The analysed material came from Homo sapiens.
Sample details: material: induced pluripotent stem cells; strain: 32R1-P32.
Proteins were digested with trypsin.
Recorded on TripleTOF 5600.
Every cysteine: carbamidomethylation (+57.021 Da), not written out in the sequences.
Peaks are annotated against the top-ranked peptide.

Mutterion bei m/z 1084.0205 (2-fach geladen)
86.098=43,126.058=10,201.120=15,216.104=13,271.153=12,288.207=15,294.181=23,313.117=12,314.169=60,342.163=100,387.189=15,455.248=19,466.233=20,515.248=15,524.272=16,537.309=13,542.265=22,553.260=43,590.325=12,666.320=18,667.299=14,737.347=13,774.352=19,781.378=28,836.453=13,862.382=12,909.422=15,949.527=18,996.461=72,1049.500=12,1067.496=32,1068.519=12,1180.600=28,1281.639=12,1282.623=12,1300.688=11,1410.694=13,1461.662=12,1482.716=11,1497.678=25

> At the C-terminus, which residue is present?
It is lysine (K).

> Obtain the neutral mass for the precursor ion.
2166.026 Da, obtained as 2 × (m/z − 1.00728).

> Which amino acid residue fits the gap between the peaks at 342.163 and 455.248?
A gap of 113.085 fits leucine or isoleucine (L/I), residue mass 113.084.

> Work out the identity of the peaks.
86.098 immonium L/I, 294.181 y2, 314.169 a3, 342.163 b3, 455.248 b4, 466.233 y4, 524.272 b5-H2O, 553.260 y5, 781.378 y7, 909.422 y8, 996.461 y9, 1049.500 y10-H2O, 1067.496 y10, 1180.600 y11, 1281.639 y12, 1410.694 y13, 1497.678 y14

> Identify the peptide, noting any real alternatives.
(ac)-ADILSQSETLASQDLSGDFK (99%)